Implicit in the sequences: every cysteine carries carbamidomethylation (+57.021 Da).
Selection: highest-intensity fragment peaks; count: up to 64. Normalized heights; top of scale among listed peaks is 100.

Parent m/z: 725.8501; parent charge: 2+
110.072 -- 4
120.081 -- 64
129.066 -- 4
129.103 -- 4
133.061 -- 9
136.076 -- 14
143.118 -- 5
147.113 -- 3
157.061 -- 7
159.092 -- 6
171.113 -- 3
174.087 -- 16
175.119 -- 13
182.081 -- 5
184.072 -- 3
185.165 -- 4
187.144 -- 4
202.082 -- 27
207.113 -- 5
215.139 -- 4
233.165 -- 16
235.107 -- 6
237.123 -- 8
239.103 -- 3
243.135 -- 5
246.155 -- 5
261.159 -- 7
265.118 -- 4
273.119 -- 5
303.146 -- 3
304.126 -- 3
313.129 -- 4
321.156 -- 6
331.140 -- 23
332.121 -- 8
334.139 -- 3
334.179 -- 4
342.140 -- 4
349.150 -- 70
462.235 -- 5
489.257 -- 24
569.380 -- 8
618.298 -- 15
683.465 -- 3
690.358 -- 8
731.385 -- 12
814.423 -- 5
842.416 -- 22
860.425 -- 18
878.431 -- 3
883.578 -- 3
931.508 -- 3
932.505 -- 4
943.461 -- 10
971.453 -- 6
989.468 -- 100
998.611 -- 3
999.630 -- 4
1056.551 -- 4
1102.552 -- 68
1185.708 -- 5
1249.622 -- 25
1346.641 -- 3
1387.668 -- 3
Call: NSFIET[Formyl]LEGWAR (prob. 90%)
Modifications: formylation on T6
Chemical formula: C65H95N17O21
Precursor mass error: -2.2 ppm
Share of listed intensity explained: 77%
Backbone bonds with an ion: 9 of 11
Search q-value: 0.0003
Assignments: y8 989.468 | b3 349.150 | y9 1102.552 | immonium F 120.081 | b2 202.082 | y10 1249.622 | y4 489.257 | b3-H2O 331.140 | y7-H2O 842.416 | y7 860.425 | a2 174.087 | internal FI-CO 233.165 | y5 618.298 | y1 175.119 | y6 731.385 | b3-NH3 332.121 | internal FI 261.159 | a3 321.156 | immonium W 159.092 | y8-H2O 971.453 | internal SF 235.107 | internal IE 243.135 | y2 246.155 | b4 462.235 | internal SF-CO 207.113 | internal IE-CO 215.139 | b2-H2O 184.072

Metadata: Origin (species): Arabidopsis thaliana. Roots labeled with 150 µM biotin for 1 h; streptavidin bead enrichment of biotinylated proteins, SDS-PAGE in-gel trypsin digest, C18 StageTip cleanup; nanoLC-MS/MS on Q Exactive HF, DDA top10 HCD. The sample: strain: Col-0; material: root; treatment: biotin 150 µM, 1 h; extract: streptavidin pull-down of biotinylated proteins. Cleaved with trypsin. Measured on Q Exactive HF. Fragment m/z values are singly charged equivalents where a charge could be assigned, and as recorded otherwise.